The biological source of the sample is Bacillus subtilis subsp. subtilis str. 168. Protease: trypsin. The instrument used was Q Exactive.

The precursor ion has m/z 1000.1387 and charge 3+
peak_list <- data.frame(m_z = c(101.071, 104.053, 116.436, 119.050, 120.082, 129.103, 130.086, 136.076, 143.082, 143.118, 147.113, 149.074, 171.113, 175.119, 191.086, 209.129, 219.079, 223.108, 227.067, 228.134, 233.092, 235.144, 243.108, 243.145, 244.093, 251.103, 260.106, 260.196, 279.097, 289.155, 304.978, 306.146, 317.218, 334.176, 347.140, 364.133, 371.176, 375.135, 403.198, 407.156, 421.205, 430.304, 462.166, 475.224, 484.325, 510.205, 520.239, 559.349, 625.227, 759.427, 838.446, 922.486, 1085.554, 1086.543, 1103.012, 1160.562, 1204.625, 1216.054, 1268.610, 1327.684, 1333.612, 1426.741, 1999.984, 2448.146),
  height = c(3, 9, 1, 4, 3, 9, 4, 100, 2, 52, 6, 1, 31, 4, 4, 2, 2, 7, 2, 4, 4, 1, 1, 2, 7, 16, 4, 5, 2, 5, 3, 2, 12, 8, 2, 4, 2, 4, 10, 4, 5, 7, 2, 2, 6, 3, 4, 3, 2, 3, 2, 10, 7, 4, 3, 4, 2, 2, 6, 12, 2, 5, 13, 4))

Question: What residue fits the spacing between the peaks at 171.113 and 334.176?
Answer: It works out to 163.063, which fits tyrosine (Y) (residue mass 163.063).

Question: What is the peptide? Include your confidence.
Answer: AVYSMQDYINEEEVNKYYAEELGLK [99%]

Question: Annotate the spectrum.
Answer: 136.08 (immonium Y), 143.12 (a_2), 171.11 (b_2), 251.10 (int YS), 1327.68 (y_11), 317.22 (y_3), 403.20 (b_4-H2O), 922.49 (y_8), 104.05 (immonium M), 129.10 (y_1-H2O), 334.18 (b_3), 244.09 (int QD), 430.30 (y_4), 1085.55 (y_9), 223.11 (int YS-CO), 147.11 (y_1), 1426.74 (y_12), 421.21 (b_4), 260.20 (y_2), 407.16 (int QDY), 233.09 (int YS-H2O), 130.09 (y_1-NH3), 520.24 (int QDYI), 191.09 (int SM-CO), 260.11 (int MQ), 375.14 (int MQD), 228.13 (int IN), 759.43 (y_7), 559.35 (y_5), 510.21 (int YSMQ), 101.07 (immonium Q), 462.17 (int SMQD), 219.08 (int SM), 279.10 (int DY), 347.14 (int SMQ), 243.15 (int NK)

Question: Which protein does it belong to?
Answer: SPbeta prophage-derived uncharacterized protein YopR (yopR, O34558), residues 297 to 321.

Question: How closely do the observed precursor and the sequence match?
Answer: The m/z should be 1000.1391 in theory, so the error is -0.4 ppm.